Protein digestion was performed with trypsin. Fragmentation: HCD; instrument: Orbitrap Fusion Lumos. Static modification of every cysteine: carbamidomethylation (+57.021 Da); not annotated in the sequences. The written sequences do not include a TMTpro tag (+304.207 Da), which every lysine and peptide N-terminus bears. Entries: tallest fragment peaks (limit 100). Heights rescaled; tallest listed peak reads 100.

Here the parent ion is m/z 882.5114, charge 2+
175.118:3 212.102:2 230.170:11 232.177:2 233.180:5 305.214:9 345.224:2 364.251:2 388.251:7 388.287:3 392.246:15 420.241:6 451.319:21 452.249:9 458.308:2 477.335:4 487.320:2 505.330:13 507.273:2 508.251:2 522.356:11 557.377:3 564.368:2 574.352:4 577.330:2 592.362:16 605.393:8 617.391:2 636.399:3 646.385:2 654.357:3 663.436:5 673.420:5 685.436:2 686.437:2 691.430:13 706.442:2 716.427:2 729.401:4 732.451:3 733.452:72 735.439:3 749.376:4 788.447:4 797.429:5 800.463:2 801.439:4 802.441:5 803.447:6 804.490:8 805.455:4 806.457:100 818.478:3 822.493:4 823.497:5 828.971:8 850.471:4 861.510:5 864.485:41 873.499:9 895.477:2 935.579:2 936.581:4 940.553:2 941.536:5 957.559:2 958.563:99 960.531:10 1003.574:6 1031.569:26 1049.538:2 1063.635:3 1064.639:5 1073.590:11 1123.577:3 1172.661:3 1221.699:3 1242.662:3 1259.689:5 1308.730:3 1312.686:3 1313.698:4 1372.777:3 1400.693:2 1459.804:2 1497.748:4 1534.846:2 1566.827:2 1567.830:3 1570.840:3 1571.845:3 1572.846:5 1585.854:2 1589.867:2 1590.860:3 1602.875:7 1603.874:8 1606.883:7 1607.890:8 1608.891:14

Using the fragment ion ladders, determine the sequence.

Given a precursor m/z of 882.5114 and a charge of 2+, the neutral mass equals 1763.008 Da.

y ladder, read from the C-terminal end, beginning with water plus a proton (19.018):
y1 451.319: +432.301 = K(+304.21)
y2 522.356: +71.037 = A
y3 636.399: +114.043 = N
y4 733.452: +97.053 = P
y5 804.490: +71.038 = A
y6 861.510: +57.020 = G
y7 958.563: +97.053 = P
y8 1073.590: +115.027 = D
y9 1172.661: +99.071 = V
y10 1259.689: +87.028 = S
y11 1372.777: +113.088 = L/I
From the last y ion to the intact peptide (MH+): 391.24 = S with the terminal +304.21

b ions, from the N-terminus, starting at a proton (1.007):
b1 392.246: +391.239 = S with the terminal +304.21
b2 505.330: +113.084 = L/I
b3 592.362: +87.032 = S
b4 691.430: +99.068 = V
b5 806.457: +115.027 = D
b7 960.531: +154.074 = tentatively G + P, order unknown
b8 1031.569: +71.038 = A
b10 1242.662: +211.093 = tentatively N + P, order unknown
b11 1313.698: +71.036 = A
From the last b ion to the whole peptide (MH+ - H2O): 432.31 = K(+304.21)

The sequence assigned to this spectrum is SLSVDPGAPNAK, and its computed mass is 1763.007 Da. The masses do not tell L from I, so that choice is not read from the ladders.

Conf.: 99%
Matched peaks: 212.10 int. PN; 305.21 intact tag; 364.25 a1; 392.25 b1; 451.32 y1; 477.34 a2; 487.32 b2-H2O; 505.33 b2; 508.25 int. PGAPNA; 522.36 y2; 564.37 a3; 574.35 b3-H2O; 592.36 b3; 636.40 y3; 663.44 a4; 673.42 b4-H2O; 691.43 b4; 716.43 y4-NH3; 733.45 y4; 788.45 b5-H2O; 804.49 y5; 806.46 b5; 861.51 y6; 873.50 precursor-H2O++; 941.54 y7-NH3; 958.56 y7; 960.53 b7; 1003.57 a8; 1031.57 b8; 1073.59 y8; 1172.66 y9; 1242.66 b10; 1259.69 y10; 1313.70 b11; 1372.78 y11